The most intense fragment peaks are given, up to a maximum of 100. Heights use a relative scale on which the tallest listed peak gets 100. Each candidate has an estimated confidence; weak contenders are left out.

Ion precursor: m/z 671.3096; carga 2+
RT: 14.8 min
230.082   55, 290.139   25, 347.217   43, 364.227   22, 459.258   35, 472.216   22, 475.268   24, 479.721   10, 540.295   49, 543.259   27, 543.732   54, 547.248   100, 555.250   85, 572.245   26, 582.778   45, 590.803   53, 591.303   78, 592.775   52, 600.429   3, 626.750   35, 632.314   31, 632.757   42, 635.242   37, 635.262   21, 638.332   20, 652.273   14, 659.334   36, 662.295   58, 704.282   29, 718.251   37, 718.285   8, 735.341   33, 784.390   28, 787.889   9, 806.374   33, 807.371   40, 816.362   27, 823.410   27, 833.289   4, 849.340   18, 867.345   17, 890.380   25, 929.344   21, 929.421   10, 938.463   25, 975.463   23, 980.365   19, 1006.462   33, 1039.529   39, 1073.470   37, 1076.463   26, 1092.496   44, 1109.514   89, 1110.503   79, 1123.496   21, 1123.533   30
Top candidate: AFKQYANDNGVD - very high
Modified residues: none
Formula: C58H84N16O21
Monoisotopic mass: 1340.5997 Da
Mass error: +3.7 ppm
Share of listed intensity explained: 25%
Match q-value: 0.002
Cleavage: one end was not made by the enzyme
Stretches of unproven order: A1-F2, K3-Q4, A6-N7, D8-N9, V11-D12
Marked peaks: y3 at 290.139 | b4 at 475.268 | b10^2 at 555.250 | b5 at 638.332 | precursor-H2O^2 at 662.295 | y7 at 704.282 | b7-NH3 at 806.374 | b7 at 823.410 | y8-H2O at 849.340 | y8 at 867.345 | b10-NH3 at 1092.496 | b10 at 1109.514 | y10 at 1123.496

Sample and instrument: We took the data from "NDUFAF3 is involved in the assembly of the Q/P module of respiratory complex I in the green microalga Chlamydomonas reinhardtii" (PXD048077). Taxon: Chlamydomonas reinhardtii. Experimental condition: material: purified mitochondria; extract: immunoprecipitation eluate. The proteins underwent trypsin digestion. Source instrument: Q Exactive.